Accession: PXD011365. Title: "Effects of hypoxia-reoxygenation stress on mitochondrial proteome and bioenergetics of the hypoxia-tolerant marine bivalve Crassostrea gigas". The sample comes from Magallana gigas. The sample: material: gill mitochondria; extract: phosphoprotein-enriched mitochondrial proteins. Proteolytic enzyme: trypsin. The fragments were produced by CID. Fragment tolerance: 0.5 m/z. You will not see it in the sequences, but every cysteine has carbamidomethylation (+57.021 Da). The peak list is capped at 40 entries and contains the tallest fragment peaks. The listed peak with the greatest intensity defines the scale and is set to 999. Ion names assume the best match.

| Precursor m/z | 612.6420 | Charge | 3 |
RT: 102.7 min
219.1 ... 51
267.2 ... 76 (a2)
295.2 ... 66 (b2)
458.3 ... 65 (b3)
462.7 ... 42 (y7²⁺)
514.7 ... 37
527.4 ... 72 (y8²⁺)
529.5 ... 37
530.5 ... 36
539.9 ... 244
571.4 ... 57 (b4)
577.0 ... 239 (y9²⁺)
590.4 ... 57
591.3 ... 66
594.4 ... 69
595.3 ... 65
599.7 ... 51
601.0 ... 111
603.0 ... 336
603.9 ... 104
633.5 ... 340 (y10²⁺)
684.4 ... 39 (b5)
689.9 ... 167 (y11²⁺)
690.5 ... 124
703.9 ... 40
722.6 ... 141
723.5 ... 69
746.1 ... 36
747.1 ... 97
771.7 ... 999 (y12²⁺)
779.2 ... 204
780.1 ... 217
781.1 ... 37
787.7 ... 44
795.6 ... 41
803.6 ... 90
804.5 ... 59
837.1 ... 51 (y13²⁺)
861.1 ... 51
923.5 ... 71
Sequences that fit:
1. YMYIIVECPEHIIR (99%)
Chemical formula: C84H130N20O22S2; Error: -3.7 ppm; Backbone bonds with an ion: 7 of 13; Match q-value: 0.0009; Residues the ladder does not order: C8-R14